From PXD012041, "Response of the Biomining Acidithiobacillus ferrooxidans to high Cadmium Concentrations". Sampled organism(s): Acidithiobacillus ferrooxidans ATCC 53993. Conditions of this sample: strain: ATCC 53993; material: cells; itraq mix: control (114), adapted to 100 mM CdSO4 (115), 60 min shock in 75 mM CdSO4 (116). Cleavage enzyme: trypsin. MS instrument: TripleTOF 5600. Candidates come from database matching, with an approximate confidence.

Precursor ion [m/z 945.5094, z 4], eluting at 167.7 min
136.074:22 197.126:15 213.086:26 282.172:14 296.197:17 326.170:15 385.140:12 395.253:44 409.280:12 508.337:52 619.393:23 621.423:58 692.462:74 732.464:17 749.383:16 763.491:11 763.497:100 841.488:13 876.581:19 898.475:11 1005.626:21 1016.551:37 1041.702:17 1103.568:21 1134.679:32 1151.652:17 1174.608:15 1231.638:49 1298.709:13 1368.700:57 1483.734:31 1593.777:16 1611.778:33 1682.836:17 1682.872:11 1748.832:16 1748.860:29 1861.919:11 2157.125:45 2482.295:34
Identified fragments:
mz,ion
749.383,y6
1016.551,y9 +PAV
1103.568,y10 +S
1174.608,y11 +A
1231.638,y12 +G
1368.700,y13 +H
1483.734,y14 +D
1611.778,y15 +Q
1748.832,y16 +H
1861.919,y17 +L
2157.125,y20 +PVV
2482.295,y23 +PDI
282.172,b1 +(+144.10)-H
395.253,b2 +L
508.337,b3 +I
621.423,b4 +L
692.462,b5 +A
763.497,b6 +A
876.581,b7 +I
1005.626,b8 +E
1134.679,b9 +E
1593.777,y15-H2O
213.086,int PD
296.197,int PVV
326.170,int PDI
409.280,int IPVV
136.074,Imm-Y
Likeliest peptide: (+144.10)-HLILAAIEEYPDIPVVLHQDHGASPAVC(+45.99)IQAIR
Assignment confidence: very high
Competing matches: -
Order not fixed by the main ion series: P11-I13, P14-V16, P25-V27, C28-R33